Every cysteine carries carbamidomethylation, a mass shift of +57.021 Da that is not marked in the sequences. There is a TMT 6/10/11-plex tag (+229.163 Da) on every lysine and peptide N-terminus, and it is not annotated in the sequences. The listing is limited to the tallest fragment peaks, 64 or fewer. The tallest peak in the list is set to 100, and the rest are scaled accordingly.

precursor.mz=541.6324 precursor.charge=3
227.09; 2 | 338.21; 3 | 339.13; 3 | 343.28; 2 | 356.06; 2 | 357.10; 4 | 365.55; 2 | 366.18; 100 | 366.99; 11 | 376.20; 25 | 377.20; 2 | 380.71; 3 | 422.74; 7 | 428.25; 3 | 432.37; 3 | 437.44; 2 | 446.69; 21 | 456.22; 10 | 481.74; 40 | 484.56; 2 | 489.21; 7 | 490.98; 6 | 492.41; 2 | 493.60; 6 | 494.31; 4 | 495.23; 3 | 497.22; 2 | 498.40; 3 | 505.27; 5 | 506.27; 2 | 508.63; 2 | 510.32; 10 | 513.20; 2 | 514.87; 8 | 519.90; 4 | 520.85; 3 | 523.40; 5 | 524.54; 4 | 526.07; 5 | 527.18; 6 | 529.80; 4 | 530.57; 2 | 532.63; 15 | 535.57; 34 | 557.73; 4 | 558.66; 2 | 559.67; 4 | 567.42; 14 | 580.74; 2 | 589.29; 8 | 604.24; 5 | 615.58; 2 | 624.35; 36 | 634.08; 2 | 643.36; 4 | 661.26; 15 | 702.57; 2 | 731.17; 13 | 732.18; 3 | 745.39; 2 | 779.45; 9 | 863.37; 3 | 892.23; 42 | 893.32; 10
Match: ESWFLPEEK
Confidence: very strong
Modifications: only the fixed ones
Molecular formula: C71[13C]8H117N13[15N]2O21
Calculated monoisotopic mass: 1621.8758 Da
Bond coverage: 5 of 8
Protein match: G-protein coupled receptor-associated sorting protein 1 (Gprasp1, Q5U4C1)
Species: Mus musculus
Stretches of unproven order: E1-S2, W3-F4, P6-E7
Annotated peaks: 366.18 -> y4^2+, 376.20 -> y1, 377.20 -> y1 isotope, 422.74 -> y5^2+, 446.69 -> b5^2+, 505.27 -> y2, 506.27 -> y2 isotope, 535.57 -> p-H2O^3+, 589.29 -> y7^2+, 604.24 -> a3, 624.35 -> b8^2+, 731.17 -> y4, 732.18 -> y4 isotope, 779.45 -> b4, 892.23 -> b5, 893.32 -> b5 isotope

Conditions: organism=Mus musculus. Digestion of the proteins employed trypsin. Precursors were fragmented using CID. Fragment masses are of low resolution, good to about 0.5 m/z.